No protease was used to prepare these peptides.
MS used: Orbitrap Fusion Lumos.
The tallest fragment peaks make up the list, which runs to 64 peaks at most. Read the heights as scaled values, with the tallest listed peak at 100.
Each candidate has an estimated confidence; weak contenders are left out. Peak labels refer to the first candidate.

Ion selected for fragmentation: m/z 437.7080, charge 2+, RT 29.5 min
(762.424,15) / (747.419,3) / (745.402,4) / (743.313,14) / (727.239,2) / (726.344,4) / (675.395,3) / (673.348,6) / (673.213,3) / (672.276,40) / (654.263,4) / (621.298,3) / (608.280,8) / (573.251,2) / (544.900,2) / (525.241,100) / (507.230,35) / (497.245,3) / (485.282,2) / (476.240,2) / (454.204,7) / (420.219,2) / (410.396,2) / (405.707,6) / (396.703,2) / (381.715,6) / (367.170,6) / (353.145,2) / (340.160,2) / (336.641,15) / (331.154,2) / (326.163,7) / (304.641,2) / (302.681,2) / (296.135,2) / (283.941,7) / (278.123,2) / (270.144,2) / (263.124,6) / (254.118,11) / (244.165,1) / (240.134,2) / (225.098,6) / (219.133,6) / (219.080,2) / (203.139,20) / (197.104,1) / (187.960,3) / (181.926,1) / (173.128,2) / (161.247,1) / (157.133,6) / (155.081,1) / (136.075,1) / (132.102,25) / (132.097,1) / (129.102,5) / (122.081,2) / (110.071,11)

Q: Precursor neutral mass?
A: 873.401 Da, the result of (m/z minus 1.00728) times 2.

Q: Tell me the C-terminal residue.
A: L/I (leucine or isoleucine).

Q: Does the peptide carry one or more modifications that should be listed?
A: Yes. On the peptide: oxidation on M7.

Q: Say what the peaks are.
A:
110.071: immonium H
132.102: y1
197.104: a2
203.139: y2
219.080: internal-AM[Oxidation]
225.098: b2
254.118: b6-H2O 2+
263.124: b6 2+
278.123: b3-H2O
296.135: b3
336.641: b7 2+
367.170: b4
405.707: prec-CH4SO 2+
454.204: b5
497.245: a6
507.230: b6-H2O
525.241: b6
608.280: b7-CH4SO
654.263: b7-H2O
672.276: b7
673.348: y8-CH4SO
743.313: b8

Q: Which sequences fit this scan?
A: HSAASAM[Oxidation]AL
Match confidence: 99%